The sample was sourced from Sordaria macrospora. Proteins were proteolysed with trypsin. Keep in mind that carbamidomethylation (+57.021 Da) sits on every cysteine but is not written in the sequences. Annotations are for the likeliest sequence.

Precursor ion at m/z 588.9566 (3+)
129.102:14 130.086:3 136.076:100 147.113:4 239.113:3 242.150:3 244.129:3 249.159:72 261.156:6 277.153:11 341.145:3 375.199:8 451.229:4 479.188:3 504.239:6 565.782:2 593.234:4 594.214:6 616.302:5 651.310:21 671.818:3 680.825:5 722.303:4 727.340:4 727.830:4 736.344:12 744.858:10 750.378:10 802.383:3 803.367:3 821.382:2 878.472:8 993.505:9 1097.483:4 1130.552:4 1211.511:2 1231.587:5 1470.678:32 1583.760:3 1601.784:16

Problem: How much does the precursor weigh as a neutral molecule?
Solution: From (m/z − 1.00728) × 3 we get 1763.848 Da.

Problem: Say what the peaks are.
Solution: 129.102 y1-18, 130.086 y1-17, 136.076 imm. Y, 147.113 y1, 239.113 internal TH, 242.150 internal LQ, 244.129 y2-17, 249.159 a2, 261.156 y2, 277.153 b2, 375.199 y3, 504.239 y4, 565.782 y9^2+, 616.302 y10^2+, 651.310 y5, 671.818 y11-18^2+, 680.825 y11^2+, 736.344 y12-17^2+, 744.858 y12^2+, 750.378 y6, 878.472 y7, 993.505 y8, 1130.552 y9, 1231.587 y10, 1470.678 y12-18, 1583.760 y13-18, 1601.784 y13

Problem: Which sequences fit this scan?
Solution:
1. YLQETHDKVFENNK [high, 99%]

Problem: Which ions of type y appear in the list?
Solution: y1, y2, y3, y4, y5, y6, y7, y8, y9, y10, y11, y12 and y13.

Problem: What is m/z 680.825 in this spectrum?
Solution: The peak at m/z 680.825 belongs to y11^2+, i.e. the last 11 residues (ETHDKVFENNK), charge 2+.